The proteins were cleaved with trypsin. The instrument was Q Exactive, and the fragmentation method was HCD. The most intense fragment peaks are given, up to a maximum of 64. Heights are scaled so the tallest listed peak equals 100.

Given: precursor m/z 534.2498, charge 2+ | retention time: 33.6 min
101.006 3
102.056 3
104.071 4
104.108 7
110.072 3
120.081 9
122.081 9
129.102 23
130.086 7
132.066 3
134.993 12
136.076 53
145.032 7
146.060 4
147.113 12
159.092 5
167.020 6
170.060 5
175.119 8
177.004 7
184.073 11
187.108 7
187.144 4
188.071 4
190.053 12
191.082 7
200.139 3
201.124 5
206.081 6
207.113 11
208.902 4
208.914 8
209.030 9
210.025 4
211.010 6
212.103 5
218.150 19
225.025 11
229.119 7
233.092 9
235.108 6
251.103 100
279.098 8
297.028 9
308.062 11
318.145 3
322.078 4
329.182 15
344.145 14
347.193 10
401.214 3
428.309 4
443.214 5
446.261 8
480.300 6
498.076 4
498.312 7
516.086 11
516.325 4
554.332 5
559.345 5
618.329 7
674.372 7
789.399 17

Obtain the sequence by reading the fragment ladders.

A neutral mass of 1066.485 Da follows from the precursor at m/z 534.2498 with charge 2+.

Start at 19.018 (water plus a proton) and follow the y series from the C-terminus:
y1 147.113: +128.095 = K
y2 218.150: +71.037 = A
y3 347.193: +129.043 = E
y4 446.261: +99.068 = V
y5 559.345: +113.084 = L/I
y6 674.372: +115.027 = D
y7 789.399: +115.027 = D
From: last y ion; to: whole peptide (MH+); difference: 278.09 = a gap (could be D + Y, or F + M, or M + M(+15.99), in either order)

That gives [gap 278.09]DDLVEAK; these steps do not settle the rest. I and L are not distinguished.

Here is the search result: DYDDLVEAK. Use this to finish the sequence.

Gap 278.09 -> DY (278.090)
Calculated mass 1066.482 Da; observed 1066.485 Da.

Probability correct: 99%
Peaks accounted for: 102.056 E immonium | 129.102 y(1)-H2O | 130.086 y(1)-NH3 | 136.076 Y immonium | 147.113 y(1) | 200.139 y(2)-H2O | 201.124 y(2)-NH3 | 218.150 y(2) | 229.119 int. DL | 251.103 a(2) | 279.098 b(2) | 329.182 y(3)-H2O | 344.145 int. DDL | 347.193 y(3) | 443.214 int. DDLV | 446.261 y(4) | 559.345 y(5) | 674.372 y(6) | 789.399 y(7)